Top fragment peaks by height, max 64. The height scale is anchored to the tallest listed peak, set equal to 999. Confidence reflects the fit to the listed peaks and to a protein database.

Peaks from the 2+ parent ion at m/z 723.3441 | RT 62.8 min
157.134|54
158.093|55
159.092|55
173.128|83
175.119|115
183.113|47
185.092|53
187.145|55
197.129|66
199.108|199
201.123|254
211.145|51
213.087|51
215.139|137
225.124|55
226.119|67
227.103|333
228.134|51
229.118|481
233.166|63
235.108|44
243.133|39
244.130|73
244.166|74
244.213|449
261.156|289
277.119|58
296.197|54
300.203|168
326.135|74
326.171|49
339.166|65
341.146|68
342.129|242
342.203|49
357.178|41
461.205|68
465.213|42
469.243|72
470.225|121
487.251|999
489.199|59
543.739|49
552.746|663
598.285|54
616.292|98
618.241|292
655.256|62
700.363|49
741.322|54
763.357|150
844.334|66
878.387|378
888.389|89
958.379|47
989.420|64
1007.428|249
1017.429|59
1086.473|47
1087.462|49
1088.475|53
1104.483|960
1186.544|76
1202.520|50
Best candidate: LDIPEDFEPENK
Estimated confidence: 99%
PTMs: none | Molecular formula: C64H96N14O24 | Calculated mass: 1444.6722 Da | Matched intensity: 71% | Backbone bonds with an ion: 8 of 11 | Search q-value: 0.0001 | From protein: Ras guanine nucleotide exchange factor, putative (EHI_143100, C4MAJ3) | Position in protein: 390-401 | Observed mass: 1444.674 Da
Interpreted peaks: 199.11 (internal PE-CO); 201.12 (a2); 211.15 (internal IP); 227.10 (internal PE); 229.12 (b2); 244.13 (y2-NH3); 261.16 (y2); 277.12 (internal FE); 326.17 (internal DIP); 341.15 (internal PEN); 342.13 (internal PED); 342.20 (b3); 469.24 (y4-H2O); 470.23 (y4-NH3); 487.25 (y4); 489.20 (internal PEDF); 543.74 (y9-H2O++); 552.75 (y9++); 598.29 (y5-H2O); 616.29 (y5); 618.24 (internal PEDFE); 763.36 (y6); 878.39 (y7); 989.42 (y8-H2O); 1007.43 (y8); 1086.47 (y9-H2O); 1087.46 (y9-NH3); 1088.48 (y9-NH3 isotope); 1104.48 (y9)

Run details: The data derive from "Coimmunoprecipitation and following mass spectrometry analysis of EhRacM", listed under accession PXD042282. Sample from Entamoeba histolytica HM-1:IMSS. Digest: trypsin. Spectra from Orbitrap Fusion Lumos.